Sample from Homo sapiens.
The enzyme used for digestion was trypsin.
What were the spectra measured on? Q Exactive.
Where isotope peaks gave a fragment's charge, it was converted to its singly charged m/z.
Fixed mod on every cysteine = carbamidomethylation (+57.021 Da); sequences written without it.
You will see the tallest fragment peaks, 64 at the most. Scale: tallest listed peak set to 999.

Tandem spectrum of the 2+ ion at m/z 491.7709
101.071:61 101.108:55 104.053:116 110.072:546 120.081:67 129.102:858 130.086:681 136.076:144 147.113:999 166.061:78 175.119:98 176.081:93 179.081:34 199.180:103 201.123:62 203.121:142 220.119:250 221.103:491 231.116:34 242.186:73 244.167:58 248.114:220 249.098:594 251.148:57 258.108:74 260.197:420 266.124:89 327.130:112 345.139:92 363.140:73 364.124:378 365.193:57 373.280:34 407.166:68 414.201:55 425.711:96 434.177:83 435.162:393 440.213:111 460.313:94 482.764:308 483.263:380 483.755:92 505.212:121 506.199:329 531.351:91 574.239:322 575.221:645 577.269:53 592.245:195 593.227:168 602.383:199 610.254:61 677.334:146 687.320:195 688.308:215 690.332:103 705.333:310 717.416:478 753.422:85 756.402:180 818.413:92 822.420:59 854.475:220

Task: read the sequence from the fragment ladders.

The neutral mass of the precursor (m/z 491.7709, 2+) is 981.527 Da.

From the C-terminus, the y series, with water plus one proton (19.018) as its origin:
y1 147.113: +128.095 = K
y2 260.197: +113.084 = L/I
y3 373.280: +113.083 = L/I
y4 460.313: +87.033 = S
y5 531.351: +71.038 = A
y6 602.383: +71.032 = A
y7 717.416: +115.033 = D
y8 854.475: +137.059 = H
Beyond the last y ion, up to the whole peptide (MH+): 128.06 = Q

Beginning at a proton (1.007), read the b ions from the N-terminus:
b2 266.124: +265.117 = a gap that fits H + Q (order open)
b(n) 610.254: +344.130 = a stretch of undetermined residues
Going from the last b ion to the whole peptide (MH+ minus water): 354.27 = a stretch of undetermined residues

The match is QHDAASLLK (calculated mass 981.524 Da). The steps do not tell L from I, so the letters chosen there are not shown by the ladders.

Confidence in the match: almost certain
Assignments:
101.071 → a1
101.108 → immonium K
110.072 → immonium H
129.102 → y1-H2O
130.086 → y1-NH3
147.113 → y1
201.123 → int(SL)
242.186 → y2-H2O
248.114 → b2-H2O
249.098 → b2-NH3
258.108 → int(DAA)
260.197 → y2
266.124 → b2
345.139 → int(DAAS)
363.140 → b3-H2O
364.124 → b3-NH3
373.280 → y3
434.177 → b4-H2O
435.162 → b4-NH3
460.313 → y4
482.764 → precursor-H2O^2
483.263 → precursor-NH3^2
505.212 → b5-H2O
506.199 → b5-NH3
531.351 → y5
592.245 → b6-H2O
593.227 → b6-NH3
602.383 → y6
610.254 → b6
705.333 → b7-H2O
717.416 → y7
818.413 → b8-H2O
854.475 → y8